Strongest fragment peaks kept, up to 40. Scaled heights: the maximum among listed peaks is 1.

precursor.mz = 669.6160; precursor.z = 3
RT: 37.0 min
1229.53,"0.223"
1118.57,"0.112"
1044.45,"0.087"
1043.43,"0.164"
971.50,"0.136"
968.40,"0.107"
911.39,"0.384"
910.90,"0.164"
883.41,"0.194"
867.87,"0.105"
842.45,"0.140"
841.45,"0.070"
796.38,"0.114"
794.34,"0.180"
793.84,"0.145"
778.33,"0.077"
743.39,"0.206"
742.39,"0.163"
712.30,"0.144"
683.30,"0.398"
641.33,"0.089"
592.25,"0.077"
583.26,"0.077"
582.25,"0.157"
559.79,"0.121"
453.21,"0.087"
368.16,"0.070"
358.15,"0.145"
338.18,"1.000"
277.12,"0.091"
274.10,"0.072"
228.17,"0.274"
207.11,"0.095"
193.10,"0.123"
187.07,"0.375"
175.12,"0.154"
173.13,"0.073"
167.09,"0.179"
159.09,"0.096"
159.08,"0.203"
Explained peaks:
y2	338.18
y5	683.30
b2	187.07
y9	1229.53
a2	159.08
y7	883.41
y11^2+i	794.34
y4	582.25
y1	175.12
y11^2	793.84
int YH(cam)	358.15
y10^2	712.30
y6	796.38
y14^2	968.40
W immonium	159.09
y3	453.21
int SFYH(cam)	592.25
b3	274.10
ID: ADSFYH(cam)WC(cam)SLTEDYR
Est. probability: 90%
Molecular formula: C89H119N23O29S
Error: -0.2 ppm
Matched intensity: 56%
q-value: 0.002
Organism: Equus caballus
Residues the ladder does not order: W7-C8

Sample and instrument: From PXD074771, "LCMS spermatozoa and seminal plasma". The sample was obtained from Equus caballus. Paired proteomic comparison of seminal plasma and spermatozoa fractions obtained from the same ejaculates of adult stallions. The aim is to compare abundance-based functional specialization between the two semen compartments. Proteolysis was carried out with trypsin. The instrument was Q Exactive HF, and the fragmentation method was HCD.